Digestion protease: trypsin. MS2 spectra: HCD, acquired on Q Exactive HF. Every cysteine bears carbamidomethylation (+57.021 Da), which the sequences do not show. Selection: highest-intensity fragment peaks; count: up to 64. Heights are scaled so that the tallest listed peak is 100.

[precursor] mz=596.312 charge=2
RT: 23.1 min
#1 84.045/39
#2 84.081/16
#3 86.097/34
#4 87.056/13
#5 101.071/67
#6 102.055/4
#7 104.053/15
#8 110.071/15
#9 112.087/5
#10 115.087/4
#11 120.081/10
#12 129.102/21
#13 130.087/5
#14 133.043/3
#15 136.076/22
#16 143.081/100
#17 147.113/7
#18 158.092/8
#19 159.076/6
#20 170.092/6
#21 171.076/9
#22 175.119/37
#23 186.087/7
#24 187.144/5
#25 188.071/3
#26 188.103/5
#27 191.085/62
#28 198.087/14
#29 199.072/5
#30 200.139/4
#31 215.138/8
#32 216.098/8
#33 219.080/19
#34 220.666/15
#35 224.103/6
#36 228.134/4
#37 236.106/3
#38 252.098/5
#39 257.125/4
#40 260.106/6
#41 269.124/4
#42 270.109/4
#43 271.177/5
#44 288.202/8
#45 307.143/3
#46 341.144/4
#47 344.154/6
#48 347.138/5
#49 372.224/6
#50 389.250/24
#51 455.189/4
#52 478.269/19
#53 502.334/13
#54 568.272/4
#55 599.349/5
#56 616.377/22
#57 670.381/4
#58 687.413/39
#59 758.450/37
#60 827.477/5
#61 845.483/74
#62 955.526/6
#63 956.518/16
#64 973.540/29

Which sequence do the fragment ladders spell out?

The neutral mass is 1190.609 Da for the 2+ precursor at m/z 596.312.

y ions read from the C-terminal end; the starting point is water plus a proton (19.018):
y1 175.119: +156.101 = R
y2 288.202: +113.083 = L/I
y3 389.250: +101.048 = T
y4 502.334: +113.084 = L/I
y5 616.377: +114.043 = N
y6 687.413: +71.036 = A
y7 758.450: +71.037 = A
y8 845.483: +87.033 = S
y9 973.540: +128.057 = Q
Delta mass, final y ion to intact peptide (MH+): 218.08 = a gap that could be A + M(+15.99), or M + S

From a start of one proton (1.007), the b ions read from the N-terminal end:
b2 219.080: +218.073 = a gap that could be A + M(+15.99), or M + S
b3 347.138: +128.058 = Q

From these steps alone: [gap 218.073]QSAANLTLR. L stands for leucine or isoleucine, which have the same mass.

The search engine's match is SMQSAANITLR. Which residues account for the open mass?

218.073 = SM (calculated 218.073)
Peptide mass: 1190.608 Da (calculated).

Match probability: 0.99
What each peak is:
84.045 immonium Q-NH3
86.097 immonium L/I
87.056 immonium N
101.071 immonium Q
104.053 immonium M
112.087 immonium R-NH3
115.087 internal-AA-CO
143.081 internal-AA
158.092 y1-NH3
159.076 internal-SA
175.119 y1
186.087 internal-AN
187.144 internal-IT-CO
188.103 internal-QS-CO
191.085 a2
198.087 internal-QS-H2O
200.139 internal-NI-CO
215.138 internal-IT
216.098 internal-QS
219.080 b2
228.134 internal-NI
257.125 internal-AAN
260.106 internal-MQ
271.177 y2-NH3
288.202 y2
344.154 internal-SAAN
347.138 b3
372.224 y3-NH3
389.250 y3
478.269 y9-H2O++
502.334 y4
599.349 y5-NH3
616.377 y5
670.381 y6-NH3
687.413 y6
758.450 y7
827.477 y8-H2O
845.483 y8
955.526 y9-H2O
956.518 y9-NH3
973.540 y9